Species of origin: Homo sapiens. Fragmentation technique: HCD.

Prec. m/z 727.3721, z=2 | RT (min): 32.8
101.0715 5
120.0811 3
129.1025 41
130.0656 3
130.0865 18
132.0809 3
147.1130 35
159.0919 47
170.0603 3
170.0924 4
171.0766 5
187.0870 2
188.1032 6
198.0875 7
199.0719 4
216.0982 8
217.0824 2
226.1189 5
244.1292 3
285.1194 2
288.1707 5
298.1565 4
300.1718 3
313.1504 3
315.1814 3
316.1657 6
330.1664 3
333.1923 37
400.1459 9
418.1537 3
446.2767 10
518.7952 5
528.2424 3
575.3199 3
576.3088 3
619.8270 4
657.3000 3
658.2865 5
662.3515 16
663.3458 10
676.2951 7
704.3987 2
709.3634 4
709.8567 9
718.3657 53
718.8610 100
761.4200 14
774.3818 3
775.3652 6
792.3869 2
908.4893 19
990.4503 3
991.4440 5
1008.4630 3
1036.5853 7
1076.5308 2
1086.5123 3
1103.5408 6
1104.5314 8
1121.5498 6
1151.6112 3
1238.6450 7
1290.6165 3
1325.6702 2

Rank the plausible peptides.
QSSDKFVSELWK (99%)

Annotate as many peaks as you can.
101.0715: a1
120.0811: imm. F
129.1025: y1-H2O
130.0865: y1-NH3
147.1130: y1
159.0919: imm. W
188.1032: a2
198.0875: b2-H2O
199.0719: b2-NH3
216.0982: b2
217.0824: internal SE
244.1292: internal DK
285.1194: b3-H2O
300.1718: internal LW
315.1814: y2-H2O
316.1657: y2-NH3
330.1664: internal SEL
333.1923: y2
400.1459: b4-H2O
418.1537: b4
446.2767: y3
518.7952: y8 2+
528.2424: b5-H2O
575.3199: y4
576.3088: y9 2+
619.8270: y10 2+
662.3515: y5
663.3458: y11 2+
676.2951: b6-NH3
718.3657: precursor-H2O 2+
718.8610: precursor-NH3 2+
761.4200: y6
774.3818: b7-H2O
775.3652: b7-NH3
792.3869: b7
908.4893: y7
990.4503: b9-H2O
991.4440: b9-NH3
1008.4630: b9
1036.5853: y8
1103.5408: b10-H2O
1104.5314: b10-NH3
1121.5498: b10
1151.6112: y9
1238.6450: y10
1325.6702: y11

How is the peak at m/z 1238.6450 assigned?
What appears at m/z 1238.6450 is y10, namely the last 10 residues (SDKFVSELWK), charge 1+.

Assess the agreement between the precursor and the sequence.
The mass error is +3.3 ppm, as the calculated m/z is 727.3697.

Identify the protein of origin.
Myosin-9 (MYH9, P35579), residues 602 to 613.

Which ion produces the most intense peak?
The signal at m/z 718.8610 is annotated precursor-NH3 2+: the whole peptide after loss of ammonia.